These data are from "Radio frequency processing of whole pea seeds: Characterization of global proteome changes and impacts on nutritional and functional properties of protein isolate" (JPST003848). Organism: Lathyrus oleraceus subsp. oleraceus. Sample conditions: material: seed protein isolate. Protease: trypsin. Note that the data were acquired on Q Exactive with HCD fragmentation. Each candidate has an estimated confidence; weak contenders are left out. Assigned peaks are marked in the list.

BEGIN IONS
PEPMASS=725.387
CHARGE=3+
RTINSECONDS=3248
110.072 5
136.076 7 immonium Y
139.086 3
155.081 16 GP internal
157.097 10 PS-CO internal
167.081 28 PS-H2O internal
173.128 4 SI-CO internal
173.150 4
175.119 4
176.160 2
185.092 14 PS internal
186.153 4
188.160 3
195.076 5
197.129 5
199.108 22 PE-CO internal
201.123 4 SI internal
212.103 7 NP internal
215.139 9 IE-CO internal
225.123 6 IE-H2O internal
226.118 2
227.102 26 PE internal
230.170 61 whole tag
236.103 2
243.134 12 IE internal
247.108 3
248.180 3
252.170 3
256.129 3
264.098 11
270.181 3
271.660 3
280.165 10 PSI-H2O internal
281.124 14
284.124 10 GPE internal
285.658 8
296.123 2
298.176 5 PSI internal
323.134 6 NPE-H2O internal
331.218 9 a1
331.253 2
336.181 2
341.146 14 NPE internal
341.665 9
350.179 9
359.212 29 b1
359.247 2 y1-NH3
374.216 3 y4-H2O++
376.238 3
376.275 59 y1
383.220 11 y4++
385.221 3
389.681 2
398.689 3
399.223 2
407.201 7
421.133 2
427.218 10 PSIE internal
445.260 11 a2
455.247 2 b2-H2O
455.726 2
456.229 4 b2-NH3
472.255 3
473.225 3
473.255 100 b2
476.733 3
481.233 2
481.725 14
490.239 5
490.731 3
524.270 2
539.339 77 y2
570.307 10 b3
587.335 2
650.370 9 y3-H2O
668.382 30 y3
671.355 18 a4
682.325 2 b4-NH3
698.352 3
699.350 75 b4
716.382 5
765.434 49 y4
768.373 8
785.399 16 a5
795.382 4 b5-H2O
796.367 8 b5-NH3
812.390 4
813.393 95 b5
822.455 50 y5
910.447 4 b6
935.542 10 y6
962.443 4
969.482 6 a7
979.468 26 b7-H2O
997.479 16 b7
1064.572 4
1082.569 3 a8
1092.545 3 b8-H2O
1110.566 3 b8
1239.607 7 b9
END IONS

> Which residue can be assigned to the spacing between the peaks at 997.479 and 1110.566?
A gap of 113.087 fits leucine or isoleucine (L/I), residue mass 113.084.

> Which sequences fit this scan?
1. [+229.1629]-ENPENPSIELGPEYK[+229.1629] (99%)

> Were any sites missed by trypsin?
No.

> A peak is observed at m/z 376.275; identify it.
m/z 376.275 is labelled y1, which refers to the last residue (K), charge 1+.

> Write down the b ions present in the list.
b1, b2, b3, b4, b5, b6, b7, b8 and b9.

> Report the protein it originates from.
UTP--glucose-1-phosphate uridylyltransferase (KIW84_054109, A0A9D5AHV9, Pisum sativum), residues 356 to 370.